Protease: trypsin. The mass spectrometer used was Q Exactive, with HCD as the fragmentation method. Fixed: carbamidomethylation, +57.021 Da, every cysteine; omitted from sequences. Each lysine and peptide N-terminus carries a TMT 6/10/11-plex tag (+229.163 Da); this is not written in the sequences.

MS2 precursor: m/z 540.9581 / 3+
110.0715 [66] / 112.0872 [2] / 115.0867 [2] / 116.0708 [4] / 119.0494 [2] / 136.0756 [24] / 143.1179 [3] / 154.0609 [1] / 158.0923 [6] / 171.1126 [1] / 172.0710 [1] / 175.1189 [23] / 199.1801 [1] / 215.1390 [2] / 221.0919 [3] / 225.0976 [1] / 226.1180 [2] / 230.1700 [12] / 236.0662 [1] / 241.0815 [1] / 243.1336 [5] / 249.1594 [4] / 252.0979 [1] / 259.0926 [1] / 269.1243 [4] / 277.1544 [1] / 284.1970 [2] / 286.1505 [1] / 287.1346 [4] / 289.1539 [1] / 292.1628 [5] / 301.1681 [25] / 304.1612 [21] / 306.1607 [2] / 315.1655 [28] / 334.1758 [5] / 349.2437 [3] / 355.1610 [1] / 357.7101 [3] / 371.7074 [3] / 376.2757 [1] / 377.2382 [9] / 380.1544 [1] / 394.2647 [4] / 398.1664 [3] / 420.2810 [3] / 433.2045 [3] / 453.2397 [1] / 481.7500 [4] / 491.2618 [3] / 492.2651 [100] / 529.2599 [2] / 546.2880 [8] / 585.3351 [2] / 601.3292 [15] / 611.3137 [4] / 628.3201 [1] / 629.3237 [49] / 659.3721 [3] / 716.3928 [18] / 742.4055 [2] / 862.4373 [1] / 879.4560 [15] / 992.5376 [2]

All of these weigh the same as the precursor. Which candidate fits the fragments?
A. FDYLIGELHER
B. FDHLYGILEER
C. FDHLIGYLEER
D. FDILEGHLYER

B; FDHLYGILEER. Compare the matched b and y ions: 4 for A, 16 for B, 12 for C and 4 for D.

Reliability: 0.99
Fragment matches:
110.0715: imm. H
112.0872: imm. R-NH3
136.0756: imm. Y
143.1179: int GI-CO
158.0923: y1-NH3
171.1126: int GI
175.1189: y1
215.1390: int LE-CO
221.0919: int YG
230.1700: cleaved tag
241.0815: int EE-H2O
243.1336: int LE
249.1594: int LY-CO
259.0926: int EE
277.1544: int LY
284.1970: int GIL
286.1505: y2-H2O
287.1346: y2-NH3
304.1612: y2
306.1607: b3-H2O^2
315.1655: b3^2
334.1758: int LYG
349.2437: a1
371.7074: b4^2
377.2382: b1
433.2045: y3
453.2397: b5^2
481.7500: b6^2
492.2651: b2
529.2599: y4-NH3
546.2880: y4
601.3292: a3
611.3137: b3-H2O
629.3237: b3
659.3721: y5
716.3928: y6
742.4055: b4
862.4373: y7-NH3
879.4560: y7
992.5376: y8